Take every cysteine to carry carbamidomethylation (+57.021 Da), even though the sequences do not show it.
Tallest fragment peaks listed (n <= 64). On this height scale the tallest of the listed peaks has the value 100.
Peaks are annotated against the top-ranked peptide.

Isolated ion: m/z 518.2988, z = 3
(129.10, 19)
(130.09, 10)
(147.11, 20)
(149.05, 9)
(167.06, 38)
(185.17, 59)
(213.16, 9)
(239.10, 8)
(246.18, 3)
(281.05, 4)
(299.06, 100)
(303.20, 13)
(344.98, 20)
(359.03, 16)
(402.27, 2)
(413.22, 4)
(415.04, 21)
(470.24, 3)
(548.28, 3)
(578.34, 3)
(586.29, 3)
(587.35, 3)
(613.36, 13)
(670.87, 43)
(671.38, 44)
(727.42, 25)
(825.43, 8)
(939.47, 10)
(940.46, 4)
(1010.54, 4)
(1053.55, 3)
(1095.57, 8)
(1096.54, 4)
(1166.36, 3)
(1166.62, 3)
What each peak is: 147.11 = y1 +K | 246.18 = y2 +V | 303.20 = y3 +G | 402.27 = y4 +V | 587.35 = y6 +AN | 613.36 = y13++ | 670.87 = y14++ +D | 727.42 = y15++ +L | 213.16 = b2 +VL | 129.10 = y1-H2O | 130.09 = y1-NH3 | 185.17 = a2 | 671.38 = y14++ isotope
Peptide call: VLDAVRGSPAANVGVK
Estimated confidence: secure
Molecular formula: C67H117N21O21; Theoretical neutral mass: 1551.8733 Da; Precursor error: +0.8 ppm; Intensity explained: 49%; Cleavages seen: 8 of 15; From protein: Transthyretin (TTR, O46375); Organism: Bos taurus; Measured neutral mass: 1551.875 Da; Residues whose order the peaks leave open: A4-A10, A11-N12

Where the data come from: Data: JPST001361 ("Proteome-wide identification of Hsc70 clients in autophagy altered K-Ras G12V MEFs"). Organism of origin: Mus musculus. Experimental condition: strain: mouse embryonic fibroblasts, K-Ras G12V; material: cells; extract: Hsc70 co-immunoprecipitation. Proteolysis was carried out with trypsin. Recorded on Q Exactive.